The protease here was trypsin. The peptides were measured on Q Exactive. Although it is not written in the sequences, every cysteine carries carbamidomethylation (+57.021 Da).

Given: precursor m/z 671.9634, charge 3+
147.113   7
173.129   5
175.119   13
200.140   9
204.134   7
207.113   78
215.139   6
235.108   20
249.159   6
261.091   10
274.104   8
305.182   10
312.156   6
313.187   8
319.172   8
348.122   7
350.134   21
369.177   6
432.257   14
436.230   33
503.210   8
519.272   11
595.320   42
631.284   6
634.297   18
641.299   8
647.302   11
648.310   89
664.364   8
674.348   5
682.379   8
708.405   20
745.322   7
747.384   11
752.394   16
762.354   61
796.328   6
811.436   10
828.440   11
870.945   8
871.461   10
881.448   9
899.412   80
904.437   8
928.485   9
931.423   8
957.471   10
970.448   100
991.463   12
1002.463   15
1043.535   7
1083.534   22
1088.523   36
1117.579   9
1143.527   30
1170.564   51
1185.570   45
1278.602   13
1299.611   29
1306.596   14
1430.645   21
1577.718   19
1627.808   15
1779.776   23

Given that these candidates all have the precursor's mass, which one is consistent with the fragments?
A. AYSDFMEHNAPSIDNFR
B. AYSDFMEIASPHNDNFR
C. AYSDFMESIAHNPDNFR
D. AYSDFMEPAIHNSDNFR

Selected: C, AYSDFMESIAHNPDNFR.

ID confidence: 0.99
Identified fragments:
175.119	y1
207.113	a2
235.108	b2
261.091	internal ME
348.122	internal MES
350.134	internal SDF
436.230	y3
631.284	y5-17
641.299	y11-18^2+
648.310	y5
745.322	y6-17
762.354	y6
899.412	y7
970.448	y8
1083.534	y9
1170.564	y10
1299.611	y11
1430.645	y12
1577.718	y13
1779.776	y15
Probably co-isolated: TGDIGRLDEEGYLYLSGR (3+), giving b3 274.104, y3 319.172, y4 432.257, y5 595.320, y6 708.405, y8 928.485, b11 1143.527, b12 1306.596, y14 1627.808